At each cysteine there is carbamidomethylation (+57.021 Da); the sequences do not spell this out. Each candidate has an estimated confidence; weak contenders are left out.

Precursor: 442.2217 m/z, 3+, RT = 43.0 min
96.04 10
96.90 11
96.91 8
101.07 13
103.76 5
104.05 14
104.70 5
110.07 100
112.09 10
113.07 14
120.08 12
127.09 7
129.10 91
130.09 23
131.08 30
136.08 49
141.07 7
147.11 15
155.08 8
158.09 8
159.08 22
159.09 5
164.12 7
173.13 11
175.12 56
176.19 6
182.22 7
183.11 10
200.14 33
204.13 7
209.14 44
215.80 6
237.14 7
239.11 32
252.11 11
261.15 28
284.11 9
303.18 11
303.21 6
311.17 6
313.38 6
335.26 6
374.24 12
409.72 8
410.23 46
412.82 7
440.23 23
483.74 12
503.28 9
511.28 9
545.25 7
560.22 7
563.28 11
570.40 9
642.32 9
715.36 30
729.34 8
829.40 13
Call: GTVTHNPDELGGK - 99%
Elemental formula: C55H89N17O21 | Calculated mass: 1323.6419 Da | Error: +1.0 ppm | Observed mass: 1323.643 Da | Specificity: one end was not made by the enzyme | Order not shown by the fragments: G1-T2, V3-T4, P7-D8
Marked peaks: 110.07 imm H; 129.10 y1-H2O; 130.09 y1-NH3; 131.08 y3²⁺; 141.07 b2-H2O; 147.11 y1; 159.08 b2; 204.13 y2; 261.15 y3; 374.24 y4; 483.74 y9²⁺; 503.28 y5; 715.36 y7; 829.40 y8

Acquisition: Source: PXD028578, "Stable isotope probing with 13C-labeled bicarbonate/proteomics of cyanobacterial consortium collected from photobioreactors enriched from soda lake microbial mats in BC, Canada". The sample under study is from Phormidium sp. OSCR. Cell pellets lysed in SDT buffer with bead beating and heating; FASP tryptic digestion; nanoLC on 50 cm PepMap C18 column, 260 min gradient, Q Exactive Plus Orbitrap; 13C/12C of peptides by Calis-p. Conditions of this sample: material: cell pellet; treatment: 13C-bicarbonate (2% 13C); setting: stirred photobioreactor, 16:8 h light:dark. Proteins were subjected to digestion with trypsin. MS/MS fragmentation: HCD.